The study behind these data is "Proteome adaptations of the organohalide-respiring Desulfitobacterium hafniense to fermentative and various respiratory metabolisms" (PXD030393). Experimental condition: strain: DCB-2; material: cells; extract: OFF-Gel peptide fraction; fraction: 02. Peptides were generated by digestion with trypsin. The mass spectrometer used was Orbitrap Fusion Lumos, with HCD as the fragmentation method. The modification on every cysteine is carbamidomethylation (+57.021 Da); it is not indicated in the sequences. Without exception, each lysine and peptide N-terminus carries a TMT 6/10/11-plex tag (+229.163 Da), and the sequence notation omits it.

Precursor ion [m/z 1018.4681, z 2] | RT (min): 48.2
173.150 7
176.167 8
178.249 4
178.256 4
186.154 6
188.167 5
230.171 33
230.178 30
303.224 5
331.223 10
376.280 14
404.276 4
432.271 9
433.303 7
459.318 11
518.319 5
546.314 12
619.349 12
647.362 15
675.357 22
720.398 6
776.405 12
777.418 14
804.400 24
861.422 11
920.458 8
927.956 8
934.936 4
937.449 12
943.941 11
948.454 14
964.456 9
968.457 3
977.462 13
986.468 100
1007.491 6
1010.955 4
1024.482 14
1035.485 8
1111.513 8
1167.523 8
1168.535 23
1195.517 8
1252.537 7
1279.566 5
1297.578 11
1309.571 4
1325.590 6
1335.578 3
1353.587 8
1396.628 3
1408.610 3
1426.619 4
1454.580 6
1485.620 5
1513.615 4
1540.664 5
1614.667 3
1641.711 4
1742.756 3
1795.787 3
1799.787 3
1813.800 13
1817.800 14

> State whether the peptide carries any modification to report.
Affirmative: oxidation on M13.

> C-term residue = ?
The residue is lysine (K).

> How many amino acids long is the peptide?
It contains 14 residues.

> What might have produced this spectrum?
TTNEEGSSCGTCM(ox)K (confident)

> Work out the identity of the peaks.
376.280	y1
331.223	b1
432.271	b2
546.314	b3
675.357	b4
804.400	b5
861.422	b6
948.454	b7
1035.485	b8
1195.517	b9
1252.537	b10
1353.587	b11
1513.615	b12
459.318	y2-CH4SO
619.349	y3-CH4SO
720.398	y4-CH4SO
777.418	y5-CH4SO
937.449	y6-CH4SO
1024.482	y7-CH4SO
1111.513	y8-CH4SO
1168.535	y9-CH4SO
1297.578	y10-CH4SO
1426.619	y11-CH4SO
1540.664	y12-CH4SO
1641.711	y13-CH4SO
1335.578	b11-H2O
303.224	a1
404.276	a2
518.319	a3
647.362	a4
776.405	a5
920.458	a7
1007.491	a8
1167.523	a9
1325.590	a11
1485.620	a12
986.468	prec-CH4SO++
230.171	cleaved tag

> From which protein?
3-chloro-4-hydroxyphenylacetate reductive dehalogenase (cprA, P81594), residues 372 to 385.

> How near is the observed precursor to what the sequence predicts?
The error is +7.6 ppm, given a calculated m/z of 1018.4604.

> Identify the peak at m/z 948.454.
The signal at m/z 948.454 is annotated b7: the first 7 residues (TTNEEGS), charge 1+.